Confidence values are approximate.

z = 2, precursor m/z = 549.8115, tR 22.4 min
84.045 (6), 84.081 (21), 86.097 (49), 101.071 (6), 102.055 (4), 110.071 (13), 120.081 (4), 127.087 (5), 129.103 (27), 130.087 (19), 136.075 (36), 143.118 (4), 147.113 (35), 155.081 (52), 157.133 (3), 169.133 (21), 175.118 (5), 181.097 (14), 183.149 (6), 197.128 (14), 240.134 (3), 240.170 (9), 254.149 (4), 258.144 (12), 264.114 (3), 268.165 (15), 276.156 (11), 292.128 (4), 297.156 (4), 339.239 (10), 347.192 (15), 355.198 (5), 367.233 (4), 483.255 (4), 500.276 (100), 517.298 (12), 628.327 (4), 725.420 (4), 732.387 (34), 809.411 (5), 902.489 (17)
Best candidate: VPGISQGLAEK
Estimated probability: 0.99
Modifications: none | Formula: C48H83N13O16 | Error: +0.3 ppm | Observed mass: 1097.608 Da | Residues the ladder does not order: S5-Q6, G7-L8
Explained peaks: [(147.113, "y1+"), (276.156, "y2+"), (347.192, "y3+"), (517.298, "y5+"), (732.387, "y7+"), (902.489, "y9+"), (500.276, "y10++"), (197.128, "b2+"), (254.149, "b3+"), (367.233, "b4+"), (129.103, "y1-H2O+"), (130.087, "y1-NH3+"), (258.144, "y2-H2O+"), (628.327, "y6-NH3+"), (169.133, "a2+"), (339.239, "a4+"), (127.087, "int. PG-CO"), (155.081, "int. PG"), (268.165, "int. PGI"), (355.198, "int. PGIS"), (483.255, "int. PGISQ"), (84.045, "imm. E-H2O"), (84.081, "imm. K-NH3"), (86.097, "imm. L/I"), (101.071, "imm. Q"), (102.055, "imm. E")]

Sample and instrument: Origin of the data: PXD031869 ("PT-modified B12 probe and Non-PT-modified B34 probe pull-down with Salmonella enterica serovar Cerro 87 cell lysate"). Source organism: Salmonella enterica subsp. enterica serovar Cerro. Experimental condition: strain: Cerro 87; material: cell lysate pull-down; medium: LB; treatment: PT-modified DNA probe B12 pull-down. The enzyme used for digestion was trypsin. Data acquired on Q Exactive.